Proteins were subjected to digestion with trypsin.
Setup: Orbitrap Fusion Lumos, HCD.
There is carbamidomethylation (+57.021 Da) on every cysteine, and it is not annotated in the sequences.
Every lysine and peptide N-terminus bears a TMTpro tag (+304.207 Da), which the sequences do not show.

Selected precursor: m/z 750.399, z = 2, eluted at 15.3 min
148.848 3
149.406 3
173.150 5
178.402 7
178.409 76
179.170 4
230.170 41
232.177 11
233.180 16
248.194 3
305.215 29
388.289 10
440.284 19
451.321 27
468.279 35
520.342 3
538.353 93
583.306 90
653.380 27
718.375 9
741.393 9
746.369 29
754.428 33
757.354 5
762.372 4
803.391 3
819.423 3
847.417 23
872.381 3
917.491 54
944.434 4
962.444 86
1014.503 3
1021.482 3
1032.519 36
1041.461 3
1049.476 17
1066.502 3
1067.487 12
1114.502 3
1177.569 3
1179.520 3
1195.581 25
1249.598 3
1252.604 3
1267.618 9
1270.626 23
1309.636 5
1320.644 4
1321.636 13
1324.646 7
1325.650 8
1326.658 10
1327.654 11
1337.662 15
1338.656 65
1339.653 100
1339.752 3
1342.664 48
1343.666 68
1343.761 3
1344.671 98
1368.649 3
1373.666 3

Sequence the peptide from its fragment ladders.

Precursor m/z = 750.399, charge = 2+, neutral mass = 1498.783 Da.

The y ions, taken from the C-terminus, build up from water plus a proton (19.018):
y1 451.321: +432.303 = K(+304.21)
y2 538.353: +87.032 = S
y3 653.380: +115.027 = D
y4 754.428: +101.048 = T
y5 917.491: +163.063 = Y
y6 1032.519: +115.028 = D
End of the y ladder to MH+: 467.27 = Y with the terminal +304.21

The b ions, taken from the N-terminus, build up from a proton (1.007):
b1 468.279: +467.272 = Y with the terminal +304.21
b2 583.306: +115.027 = D
b3 746.369: +163.063 = Y
b4 847.417: +101.048 = T
b5 962.444: +115.027 = D
b6 1049.476: +87.032 = S
Going from the last b ion to the whole peptide (MH+ minus water): 432.30 = K(+304.21)

The spectrum matches YDYTDSK, whose calculated mass is 1498.780 Da.

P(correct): 0.99
Peak assignments:
cleaved tag 305.215
a(1) 440.284
y(1) 451.321
b(1) 468.279
y(2)-H2O 520.342
y(2) 538.353
b(2) 583.306
y(3) 653.380
a(3) 718.375
precursor-H2O^2 741.393
b(3) 746.369
y(4) 754.428
a(4) 819.423
b(4) 847.417
y(5) 917.491
b(5)-H2O 944.434
b(5) 962.444
y(6)-H2O 1014.503
a(6) 1021.482
y(6) 1032.519
b(6) 1049.476